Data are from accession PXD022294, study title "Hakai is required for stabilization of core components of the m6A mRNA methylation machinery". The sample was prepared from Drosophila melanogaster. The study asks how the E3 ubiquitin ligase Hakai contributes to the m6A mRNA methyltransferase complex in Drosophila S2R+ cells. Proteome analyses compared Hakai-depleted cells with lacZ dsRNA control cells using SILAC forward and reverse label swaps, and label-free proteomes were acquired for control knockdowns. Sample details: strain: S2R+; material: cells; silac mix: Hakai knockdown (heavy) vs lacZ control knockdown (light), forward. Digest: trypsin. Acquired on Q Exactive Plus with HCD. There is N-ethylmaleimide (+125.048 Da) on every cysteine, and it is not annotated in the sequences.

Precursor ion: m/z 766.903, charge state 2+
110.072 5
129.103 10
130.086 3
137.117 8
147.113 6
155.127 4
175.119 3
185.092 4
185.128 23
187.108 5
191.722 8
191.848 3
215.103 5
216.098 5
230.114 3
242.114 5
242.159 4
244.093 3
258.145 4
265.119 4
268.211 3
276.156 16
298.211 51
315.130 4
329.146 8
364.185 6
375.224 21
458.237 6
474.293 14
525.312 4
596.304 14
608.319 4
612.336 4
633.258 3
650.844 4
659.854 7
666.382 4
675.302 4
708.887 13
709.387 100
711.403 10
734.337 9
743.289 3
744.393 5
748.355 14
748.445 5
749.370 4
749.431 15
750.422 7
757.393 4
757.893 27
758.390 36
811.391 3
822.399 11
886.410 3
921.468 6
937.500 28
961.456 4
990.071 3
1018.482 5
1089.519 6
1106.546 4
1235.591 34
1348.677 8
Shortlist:
1. DVSQR[+10.0083]PEVGQELR[+10.0083] (confidence 99%)
Modifications: a heavy SILAC label on R5 and a heavy SILAC label on R13; Explained intensity: 60%; Backbone bonds with an ion: 8 of 12; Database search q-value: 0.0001; Precursor neutral mass: 1531.791 Da
Fragment annotation:
  185.128 y1
  298.211 y2
  612.336 y5
  711.403 y6
  937.500 y8
  659.854 y11++
  709.387 y12++
  215.103 b2
  596.304 b5
  822.399 b7
  921.468 b8
  1106.546 b10
  1235.591 b11
  1348.677 b12
  650.844 y11-H2O++
  961.456 b9-NH3
  1089.519 b10-NH3
  187.108 a2
  757.893 prec-H2O++
  758.390 prec-NH3++
  216.098 internal SQ
  315.130 internal GQE